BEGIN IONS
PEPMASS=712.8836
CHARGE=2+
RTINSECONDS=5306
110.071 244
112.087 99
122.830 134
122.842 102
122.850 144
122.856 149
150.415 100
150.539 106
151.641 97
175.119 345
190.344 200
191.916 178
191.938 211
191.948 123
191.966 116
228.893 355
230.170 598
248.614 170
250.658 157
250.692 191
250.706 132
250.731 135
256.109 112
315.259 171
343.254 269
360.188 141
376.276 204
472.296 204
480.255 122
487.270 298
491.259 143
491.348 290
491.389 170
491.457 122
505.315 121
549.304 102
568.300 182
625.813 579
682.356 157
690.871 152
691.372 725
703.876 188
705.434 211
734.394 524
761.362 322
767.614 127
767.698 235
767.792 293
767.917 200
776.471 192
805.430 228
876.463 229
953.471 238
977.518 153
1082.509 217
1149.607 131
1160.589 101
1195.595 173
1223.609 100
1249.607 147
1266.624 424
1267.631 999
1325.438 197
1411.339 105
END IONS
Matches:
1. [TMT6plex]-LEFDAATATTR: 99%
Formula: C59[13C]4H102N15[15N]O21
Matched intensity: 32%
From protein: Peptidyl-tRNA hydrolase (pth, A0A5R9D649)
Observed mass: 1423.753 Da
Residues whose order the peaks leave open: F3-D4, A8-T9
Labelled peaks: 691.372 (y7) | 230.170 (tag ion) | 734.394 (b4) | 175.119 (y1) | 343.254 (b1) | 953.471 (y9) | 876.463 (b6) | 805.430 (b5) | 1082.509 (y10) | 472.296 (b2) | 703.876 (p-H2O^2) | 315.259 (a1) | 977.518 (b7) | 360.188 (y3-NH3) | 1149.607 (b9) | 549.304 (y5) | 112.087 (immonium R-NH3)

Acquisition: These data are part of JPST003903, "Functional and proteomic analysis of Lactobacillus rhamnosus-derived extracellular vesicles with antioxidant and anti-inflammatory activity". Organism: Lacticaseibacillus rhamnosus. Conditions of this sample: strain: BS-Pro-8 (KCTC 15876BP); material: bacterial vesicles (extracellular vesicles and cell-derived vesicles, pooled); method: TMT 6-plex, nano-LC C18, Orbitrap Exploris 480; tmt channels: extracellular vesicles and cell-derived vesicles. Protein digestion was performed with trypsin. Frag. method: HCD.